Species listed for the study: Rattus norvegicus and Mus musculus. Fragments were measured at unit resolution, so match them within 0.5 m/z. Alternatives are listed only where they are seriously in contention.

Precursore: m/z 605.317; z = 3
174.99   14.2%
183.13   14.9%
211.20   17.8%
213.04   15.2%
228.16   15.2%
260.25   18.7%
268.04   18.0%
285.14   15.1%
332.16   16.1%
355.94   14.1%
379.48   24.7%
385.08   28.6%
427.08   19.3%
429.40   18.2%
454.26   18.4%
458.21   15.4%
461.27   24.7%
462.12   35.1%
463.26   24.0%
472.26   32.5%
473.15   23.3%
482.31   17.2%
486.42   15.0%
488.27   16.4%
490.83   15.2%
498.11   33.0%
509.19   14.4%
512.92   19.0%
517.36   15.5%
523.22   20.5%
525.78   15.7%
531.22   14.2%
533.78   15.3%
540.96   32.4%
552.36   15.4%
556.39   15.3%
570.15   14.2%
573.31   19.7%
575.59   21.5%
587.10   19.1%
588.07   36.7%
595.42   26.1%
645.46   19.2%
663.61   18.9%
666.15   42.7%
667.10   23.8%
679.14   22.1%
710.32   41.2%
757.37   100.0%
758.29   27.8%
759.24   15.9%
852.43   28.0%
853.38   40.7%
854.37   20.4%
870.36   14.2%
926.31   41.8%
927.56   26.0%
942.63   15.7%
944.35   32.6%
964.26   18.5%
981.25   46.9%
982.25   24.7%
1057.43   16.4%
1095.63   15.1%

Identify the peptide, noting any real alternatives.
KGAAGPLDM[+15.9949]SLPSTPDIK
Confidence: 99%

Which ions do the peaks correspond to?
ion	m/z
y_2	260.25
b_8++	355.94
b_5	385.08
b_9++	429.40
y_4-H2O or a_6	454.26
y_4	472.26
b_6	482.31
y_5	573.31
b_7	595.42
b_8	710.32
y_7	757.37
y_7 isotope	758.29
y_8-H2O	852.43
y_8-NH3	853.38
y_8-NH3 isotope	854.37
y_8	870.36
b_10	944.35
b_11	1057.43

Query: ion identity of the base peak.
Peak at m/z 757.37, assigned y_7: the last 7 residues (PSTPDIK), charge 1+.

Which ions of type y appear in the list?
y2, y4, y5, y7 and y8.

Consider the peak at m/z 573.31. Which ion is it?
The peak at m/z 573.31 is the ion y_5, which here means the last 5 residues (TPDIK), charge 1+.